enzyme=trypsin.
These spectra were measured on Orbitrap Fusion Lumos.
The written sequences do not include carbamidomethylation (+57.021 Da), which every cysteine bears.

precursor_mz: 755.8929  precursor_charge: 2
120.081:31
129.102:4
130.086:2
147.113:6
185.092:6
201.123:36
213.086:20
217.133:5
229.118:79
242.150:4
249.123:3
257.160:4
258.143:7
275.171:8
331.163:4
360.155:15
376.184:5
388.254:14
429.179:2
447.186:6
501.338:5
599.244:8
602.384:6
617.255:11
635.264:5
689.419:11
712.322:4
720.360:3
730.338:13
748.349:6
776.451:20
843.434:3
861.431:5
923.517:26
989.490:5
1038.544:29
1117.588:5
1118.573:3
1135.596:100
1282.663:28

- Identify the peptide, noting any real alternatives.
  VEFPDFSSTILQK
Confidence in the match: near certain, 99%

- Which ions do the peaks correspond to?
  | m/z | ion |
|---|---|
| 147.113 | y1 |
| 275.171 | y2 |
| 388.254 | y3 |
| 501.338 | y4 |
| 602.384 | y5 |
| 689.419 | y6 |
| 776.451 | y7 |
| 923.517 | y8 |
| 1038.544 | y9 |
| 1135.596 | y10 |
| 1282.663 | y11 |
| 229.118 | b2 |
| 376.184 | b3 |
| 129.102 | y1-H2O |
| 130.086 | y1-NH3 |
| 257.160 | y2-H2O |
| 258.143 | y2-NH3 |
| 1117.588 | y10-H2O |
| 1118.573 | y10-NH3 |
| 201.123 | a2 |
| 185.092 | int(PD-CO) |
| 213.086 | int(PD) |
| 242.150 | int(LQ) |
| 360.155 | int(FPD) |
| 447.186 | int(PDFS) |
| 635.264 | int(PDFSST) |
| 120.081 | imm. F |

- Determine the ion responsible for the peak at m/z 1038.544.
  The annotation at m/z 1038.544 is y9, which stands for the last 9 residues (DFSSTILQK), charge 1+.

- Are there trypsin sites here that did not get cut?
  No missed sites.

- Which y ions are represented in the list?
  y1, y2, y3, y4, y5, y6, y7, y8, y9, y10 and y11.